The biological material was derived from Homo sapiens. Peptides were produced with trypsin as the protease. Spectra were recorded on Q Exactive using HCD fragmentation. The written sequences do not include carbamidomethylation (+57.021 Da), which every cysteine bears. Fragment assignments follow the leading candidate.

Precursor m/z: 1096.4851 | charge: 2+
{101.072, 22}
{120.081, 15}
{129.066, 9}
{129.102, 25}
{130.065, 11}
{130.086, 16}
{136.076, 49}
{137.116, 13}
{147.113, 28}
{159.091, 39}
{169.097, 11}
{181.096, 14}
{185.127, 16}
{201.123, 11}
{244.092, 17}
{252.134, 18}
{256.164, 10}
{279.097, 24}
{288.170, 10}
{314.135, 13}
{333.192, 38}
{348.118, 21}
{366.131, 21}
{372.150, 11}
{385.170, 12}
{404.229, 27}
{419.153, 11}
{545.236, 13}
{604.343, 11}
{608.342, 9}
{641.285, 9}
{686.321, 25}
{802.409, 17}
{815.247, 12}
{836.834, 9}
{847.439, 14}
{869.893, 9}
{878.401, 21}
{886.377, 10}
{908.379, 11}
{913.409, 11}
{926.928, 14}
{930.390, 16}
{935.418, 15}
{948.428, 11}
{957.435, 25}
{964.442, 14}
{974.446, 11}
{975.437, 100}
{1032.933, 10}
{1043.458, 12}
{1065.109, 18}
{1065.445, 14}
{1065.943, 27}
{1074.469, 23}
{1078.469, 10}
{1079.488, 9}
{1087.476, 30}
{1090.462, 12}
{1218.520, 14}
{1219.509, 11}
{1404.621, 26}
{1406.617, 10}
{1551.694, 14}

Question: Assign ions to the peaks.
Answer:
a(2)	101.07
Imm-F	120.08
b(2)	129.07
Imm-W	159.09
y(1)	185.13
y(2)	256.16
internal DPT	314.14
b(4)	372.15
internal DPTA	385.17
y(4)	545.24
b(7)	641.29
b(10)-NH3	957.44
b(10)	974.45
y(7)	975.44
p-H2O++	1087.48
y(8)	1090.46
y(9)	1218.52
y(11)	1404.62
y(12)	1551.69

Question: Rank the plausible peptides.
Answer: GAQDPTAFSVQDPWFCEAR(+10.01)
P(correct): 0.90
Other possibilities: none found

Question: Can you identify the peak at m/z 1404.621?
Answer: The annotation at m/z 1404.621 is y(11), which stands for the last 11 residues (SVQDPWFCEAR), charge 1+.